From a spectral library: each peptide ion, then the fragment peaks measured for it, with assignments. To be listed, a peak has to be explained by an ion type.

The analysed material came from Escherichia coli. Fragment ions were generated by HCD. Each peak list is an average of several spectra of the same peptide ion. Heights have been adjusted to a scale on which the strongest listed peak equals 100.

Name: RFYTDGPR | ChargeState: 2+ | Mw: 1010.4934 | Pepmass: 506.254
| M/Z | Rel. Int. | ion |
| ----- | ----- | ----- |
| 112.088 | 8 | imm R-17 |
| 120.081 | 11 | imm F |
| 127.086 | 5 | GP-28 internal |
| 136.076 | 25 | imm Y |
| 155.081 | 11 | GP internal |
| 157.108 | 7 | y1-18 |
| 158.093 | 7 | y1-17 |
| 175.119 | 37 | y1 |
| 255.145 | 7 | y2-17 |
| 311.134 | 5 | FY internal |
| 312.168 | 8 | y3-17 |
| 329.193 | 100 | y3 |
| 497.247 | 15 | parent-18^2 |
| 497.744 | 30 | parent-17^2 |
| 568.289 | 5 | b4 |
| 666.289 | 12 | b5-17 |
| 683.315 | 64 | b5 |
| 708.332 | 5 | y6 |
| 740.336 | 8 | b6 |
| 855.399 | 10 | y7 |
Confidence: 0.99

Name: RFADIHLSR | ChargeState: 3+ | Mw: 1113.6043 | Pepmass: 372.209
| M/Z | Rel. Int. | ion |
| ----- | ----- | ----- |
| 86.097 | 100 | imm L/I |
| 88.040 | 3 | imm D |
| 110.072 | 69 | imm H |
| 112.087 | 5 | imm R-17 |
| 120.081 | 11 | imm F |
| 157.108 | 4 | y1-18 |
| 158.092 | 5 | y1-17 |
| 175.119 | 35 | y1 |
| 201.123 | 5 | LS internal |
| 245.125 | 3 | y2-17 |
| 256.650 | 35 | y4^2 |
| 262.151 | 13 | y2 |
| 313.192 | 7 | y5^2 |
| 357.224 | 3 | y3-18 |
| 375.236 | 41 | y3 |
| 473.214 | 5 | b4-17 |
| 490.240 | 54 | b4 |
| 512.294 | 13 | y4 |
| 603.324 | 11 | b5 |
Confidence: 0.99

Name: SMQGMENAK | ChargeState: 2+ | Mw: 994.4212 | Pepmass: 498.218
| M/Z | Rel. Int. | ion |
| ----- | ----- | ----- |
| 84.045 | 28 | imm E-18 |
| 84.081 | 28 | imm K-17 |
| 87.056 | 9 | imm N |
| 101.071 | 58 | imm Q |
| 102.055 | 16 | imm E |
| 104.053 | 31 | imm M |
| 129.102 | 46 | y1-18 |
| 130.086 | 11 | y1-17 |
| 147.113 | 23 | y1 |
| 189.070 | 3 | GM internal |
| 191.085 | 100 | a2 |
| 218.150 | 16 | y2 |
| 219.080 | 23 | b2 |
| 244.093 | 5 | EN internal |
| 260.107 | 5 | MQ internal |
| 261.090 | 3 | ME internal |
| 315.166 | 7 | y3-17 |
| 332.193 | 20 | y3 |
| 380.176 | 37 | y7-18^2 |
| 443.225 | 7 | y4-18 |
| 444.211 | 4 | y4-17 |
| 461.236 | 15 | y4 |
| 592.276 | 8 | y5 |
| 649.297 | 55 | y6 |
| 759.346 | 12 | y7-18 |
| 760.330 | 45 | y7-17 |
| 777.356 | 22 | y7 |
Confidence: 0.99

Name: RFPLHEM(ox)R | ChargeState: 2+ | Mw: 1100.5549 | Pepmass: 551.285
| M/Z | Rel. Int. | ion |
| ----- | ----- | ----- |
| 102.055 | 3 | imm E |
| 110.071 | 21 | imm H |
| 112.087 | 9 | imm R-17 |
| 120.081 | 7 | imm F |
| 157.108 | 11 | y1-18 |
| 158.092 | 5 | y1-17 |
| 175.119 | 26 | y1 |
| 258.156 | 24 | y2-64 |
| 276.182 | 8 | a2 |
| 287.151 | 5 | b2-17 |
| 304.177 | 4 | b2 |
| 322.154 | 4 | y2 |
| 326.190 | 7 | b5^2 |
| 390.711 | 6 | b6^2 |
| 486.320 | 5 | a4 |
| 497.288 | 3 | b4-17 |
| 514.314 | 10 | b4 |
| 519.286 | 100 | parent-64^2 |
| 524.258 | 5 | y4-64 |
| 542.774 | 3 | parent-17^2 |
| 623.378 | 8 | a5 |
| 634.347 | 3 | b5-17 |
| 651.373 | 7 | b5 |
| 734.394 | 19 | y6-64 |
| 752.420 | 10 | a6 |
| 763.391 | 2 | b6-17 |
| 780.415 | 11 | b6 |
| 863.453 | 4 | b7-64 |
| 881.465 | 13 | y7-64 |
Confidence: 0.99